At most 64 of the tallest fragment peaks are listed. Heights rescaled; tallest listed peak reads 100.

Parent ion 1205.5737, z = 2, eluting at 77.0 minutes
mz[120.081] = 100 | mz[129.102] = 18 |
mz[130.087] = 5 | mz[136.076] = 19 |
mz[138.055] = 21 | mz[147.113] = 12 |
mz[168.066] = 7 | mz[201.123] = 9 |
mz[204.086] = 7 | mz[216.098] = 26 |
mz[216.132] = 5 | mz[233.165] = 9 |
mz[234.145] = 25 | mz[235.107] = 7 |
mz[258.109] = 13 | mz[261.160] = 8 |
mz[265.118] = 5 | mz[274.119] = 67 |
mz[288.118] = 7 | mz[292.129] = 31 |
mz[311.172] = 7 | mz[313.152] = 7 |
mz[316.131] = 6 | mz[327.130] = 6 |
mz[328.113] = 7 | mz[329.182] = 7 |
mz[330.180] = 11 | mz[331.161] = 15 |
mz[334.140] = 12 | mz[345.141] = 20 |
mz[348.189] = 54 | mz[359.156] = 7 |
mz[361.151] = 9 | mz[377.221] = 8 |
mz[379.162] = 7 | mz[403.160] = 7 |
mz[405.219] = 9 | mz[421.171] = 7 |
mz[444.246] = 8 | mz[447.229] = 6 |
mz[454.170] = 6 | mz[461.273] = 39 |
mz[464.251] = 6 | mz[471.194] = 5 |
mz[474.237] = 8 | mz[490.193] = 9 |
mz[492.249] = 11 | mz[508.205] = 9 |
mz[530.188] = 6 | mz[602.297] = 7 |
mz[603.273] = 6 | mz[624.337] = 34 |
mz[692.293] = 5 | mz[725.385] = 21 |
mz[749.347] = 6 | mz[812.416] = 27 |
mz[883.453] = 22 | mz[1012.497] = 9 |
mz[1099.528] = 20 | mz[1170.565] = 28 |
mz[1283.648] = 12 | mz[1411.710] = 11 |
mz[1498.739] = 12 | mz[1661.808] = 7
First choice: GSFLSQEYSGAIASEASTYLNSK (0.99)
Modifications: none
Molecular formula: C105H160N26O39
Calculated monoisotopic mass: 2409.1336 Da
Error: -0.3 ppm
Share of listed intensity explained: 86%
Cleavages seen: 17 of 22
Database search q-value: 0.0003
Neutral mass: 2409.133 Da
Stretches of unproven order: G1-F3, L4-S5, Q6-E7, G10-A11
Interpreted peaks:
| m/z | ion |
|---|---|
| 147.113 | y1 |
| 234.145 | y2 |
| 348.189 | y3 |
| 461.273 | y4 |
| 624.337 | y5 |
| 725.385 | y6 |
| 812.416 | y7 |
| 883.453 | y8 |
| 1012.497 | y9 |
| 1099.528 | y10 |
| 1170.565 | y11 |
| 1283.648 | y12 |
| 1411.710 | y14 |
| 1498.739 | y15 |
| 1661.808 | y16 |
| 292.129 | b3 |
| 492.249 | b5 |
| 749.347 | b7 |
| 129.102 | y1-H2O |
| 130.087 | y1-NH3 |
| 216.132 | y2-H2O |
| 330.180 | y3-H2O |
| 331.161 | y3-NH3 |
| 444.246 | y4-NH3 |
| 274.119 | b3-H2O |
| 474.237 | b5-H2O |
| 602.297 | b6-H2O |
| 603.273 | b6-NH3 |
| 464.251 | a5 |
| 201.123 | int. LS |
| 216.098 | int. SQ |
| 233.165 | int. FL-CO |
| 235.107 | int. SF |
| 258.109 | int. QE |
| 261.160 | int. FL |
| 265.118 | int. TY |
| 288.118 | int. ASE |
| 311.172 | int. LSQ-H2O |
| 327.130 | int. SQE-H2O |
| 329.182 | int. LSQ |
| 345.141 | int. SQE |
| 359.156 | int. ASEA |
| 379.162 | int. YSGA |
| 403.160 | int. QEY-H2O |
| 421.171 | int. QEY |
| 508.205 | int. SQEY |
| 120.081 | imm(F) |
| 136.076 | imm(Y) |

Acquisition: Proteins were digested with trypsin. Data were collected with HCD fragmentation on Q Exactive.